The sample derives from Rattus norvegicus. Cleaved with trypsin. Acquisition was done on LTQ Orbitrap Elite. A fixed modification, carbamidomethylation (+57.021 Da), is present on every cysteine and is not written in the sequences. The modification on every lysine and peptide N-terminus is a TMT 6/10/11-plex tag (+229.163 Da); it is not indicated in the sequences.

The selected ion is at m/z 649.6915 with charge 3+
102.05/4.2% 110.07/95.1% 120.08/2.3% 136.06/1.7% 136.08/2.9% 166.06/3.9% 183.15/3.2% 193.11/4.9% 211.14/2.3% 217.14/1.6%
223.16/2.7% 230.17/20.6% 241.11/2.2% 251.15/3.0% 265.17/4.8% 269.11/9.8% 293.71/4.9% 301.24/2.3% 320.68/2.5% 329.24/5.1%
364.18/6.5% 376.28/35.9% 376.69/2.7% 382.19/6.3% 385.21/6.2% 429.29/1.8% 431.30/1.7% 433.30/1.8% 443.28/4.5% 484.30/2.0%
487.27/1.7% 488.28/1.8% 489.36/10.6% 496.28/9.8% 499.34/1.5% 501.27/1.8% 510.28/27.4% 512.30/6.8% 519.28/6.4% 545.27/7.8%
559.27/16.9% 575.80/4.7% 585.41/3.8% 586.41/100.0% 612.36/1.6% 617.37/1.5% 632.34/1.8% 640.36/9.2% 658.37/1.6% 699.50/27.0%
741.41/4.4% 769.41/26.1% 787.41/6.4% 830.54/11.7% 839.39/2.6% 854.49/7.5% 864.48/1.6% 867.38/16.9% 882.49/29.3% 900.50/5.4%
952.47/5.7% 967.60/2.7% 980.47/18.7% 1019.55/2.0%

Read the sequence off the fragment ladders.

Precursor neutral mass is 1946.053 Da (m/z 649.6915, charge state 3+).

We read the y series from the C-terminus, starting from water plus a proton (19.018):
y1 376.28: +357.26 = K(+229.16)
y2 489.36: +113.08 = L/I
y3 586.41: +97.05 = P
y4 699.50: +113.09 = L/I
y5 830.54: +131.04 = M
y6 967.60: +137.06 = H
Remaining mass between the last y ion and MH+: 979.46 = an unassigned stretch

Take a proton (1.007) as the start and read the b series from the N-terminus:
b1 329.24: +328.23 = V with the terminal +229.16
b2 443.28: +114.04 = N
b? 867.38: +424.10 = an unassigned stretch
b? 980.47: +113.09 = L/I

These steps get as far as VN(424.10 Da)LHMLPLK, leaving the gaps open. L = Leu or Ile.

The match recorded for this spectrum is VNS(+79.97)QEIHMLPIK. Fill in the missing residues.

Gap 424.10 -> S(+79.97)QE (424.100)
Its calculated mass is 1946.047 Da, and the precursor gives 1946.053.

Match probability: 99%
Explained peaks:
- 376.28: y1
- 489.36: y2
- 586.41: y3
- 293.71: y3^2+
- 699.50: y4
- 830.54: y5
- 967.60: y6
- 484.30: y6^2+
- 329.24: b1
- 443.28: b2
- 867.38: b5
- 980.47: b6
- 559.27: b7^2+
- 512.30: b3-H3PO4
- 640.36: b4-H3PO4
- 769.41: b5-H3PO4
- 882.49: b6-H3PO4
- 1019.55: b7-H3PO4
- 510.28: b7-H3PO4^2+
- 575.80: b8-H3PO4^2+
- 632.34: b9-H3PO4^2+
- 301.24: a1
- 839.39: a5
- 952.47: a6
- 183.15: int LP-CO
- 211.14: int LP
- 223.16: int IH-CO
- 241.11: int HM-CO
- 251.15: int IH
- 269.11: int HM
- 382.19: int IHM
- 102.05: Imm-E
- 110.07: Imm-H
- 230.17: tag ion